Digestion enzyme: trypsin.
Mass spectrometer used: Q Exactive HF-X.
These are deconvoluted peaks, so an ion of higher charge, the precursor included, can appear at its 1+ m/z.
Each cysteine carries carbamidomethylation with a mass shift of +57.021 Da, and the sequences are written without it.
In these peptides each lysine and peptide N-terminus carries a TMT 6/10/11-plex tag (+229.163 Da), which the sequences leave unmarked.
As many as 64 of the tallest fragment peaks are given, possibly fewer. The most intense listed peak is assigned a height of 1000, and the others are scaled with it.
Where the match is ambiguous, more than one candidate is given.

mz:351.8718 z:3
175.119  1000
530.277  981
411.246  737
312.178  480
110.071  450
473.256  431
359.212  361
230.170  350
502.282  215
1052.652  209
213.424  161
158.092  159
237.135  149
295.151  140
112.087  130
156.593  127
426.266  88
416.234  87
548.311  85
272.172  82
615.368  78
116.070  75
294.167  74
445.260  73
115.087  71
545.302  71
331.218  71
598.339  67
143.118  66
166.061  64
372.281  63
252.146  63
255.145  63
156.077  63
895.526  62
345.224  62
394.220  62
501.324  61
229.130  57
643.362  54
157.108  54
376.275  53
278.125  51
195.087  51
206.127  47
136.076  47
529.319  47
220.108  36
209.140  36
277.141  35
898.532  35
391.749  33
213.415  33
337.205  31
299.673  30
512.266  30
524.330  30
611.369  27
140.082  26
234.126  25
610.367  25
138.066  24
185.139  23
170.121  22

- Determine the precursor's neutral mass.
  A neutral mass of 1052.594 Da follows from (m/z − 1.00728) × 3.

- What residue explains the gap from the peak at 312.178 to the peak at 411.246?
  Gap: 99.068 | Match: valine (V) | Residue mass: 99.068

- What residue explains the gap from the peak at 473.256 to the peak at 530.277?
  Here the gap is 57.021, a match for glycine (G) with its residue mass of 57.021.

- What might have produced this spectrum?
  ENGIVHR (confidence 0.98)

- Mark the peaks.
  - 110.07: immonium H
- 112.09: immonium R-17
- 156.59: y2^2+
- 157.11: y1-18
- 158.09: y1-17
- 175.12: y1
- 206.13: y3^2+
- 209.14: internal VH-28
- 230.17: whole tag
- 237.14: internal VH
- 294.17: y2-18
- 295.15: y2-17
- 312.18: y2
- 331.22: a1
- 359.21: b1
- 394.22: y3-17
- 411.25: y3
- 445.26: a2
- 473.26: b2
- 502.28: a3
- 512.27: b3-18
- 524.33: y4
- 530.28: b3
- 615.37: a4
- 643.36: b4